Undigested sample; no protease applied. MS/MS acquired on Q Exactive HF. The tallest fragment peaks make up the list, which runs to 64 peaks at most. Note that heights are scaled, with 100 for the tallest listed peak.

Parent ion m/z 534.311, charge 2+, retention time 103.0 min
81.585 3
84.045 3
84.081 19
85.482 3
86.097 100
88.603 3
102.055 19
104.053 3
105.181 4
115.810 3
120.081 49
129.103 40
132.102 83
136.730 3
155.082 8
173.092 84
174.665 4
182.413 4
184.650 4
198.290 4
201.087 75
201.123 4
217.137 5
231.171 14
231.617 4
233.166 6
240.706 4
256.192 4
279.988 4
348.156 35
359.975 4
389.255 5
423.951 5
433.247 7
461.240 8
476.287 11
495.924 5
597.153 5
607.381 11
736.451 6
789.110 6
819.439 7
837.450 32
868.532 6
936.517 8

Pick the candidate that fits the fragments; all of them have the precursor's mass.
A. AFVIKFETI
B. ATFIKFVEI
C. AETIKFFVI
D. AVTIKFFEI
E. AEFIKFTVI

E, which is AEFIKFTVI. Matched b and y ions: 2 for A, 4 for B, 5 for C, 2 for D and 8 for E.

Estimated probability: 99%
Assignments: 84.045 -> imm E-H2O, 84.081 -> imm K-NH3, 86.097 -> imm L/I, 102.055 -> imm E, 120.081 -> imm F, 132.102 -> y1, 173.092 -> a2, 201.087 -> b2, 201.123 -> TV internal, 231.171 -> y2, 348.156 -> b3, 389.255 -> FIK internal, 433.247 -> a4, 461.240 -> b4, 476.287 -> KFTV internal, 607.381 -> y5, 819.439 -> b7-H2O, 837.450 -> b7, 936.517 -> b8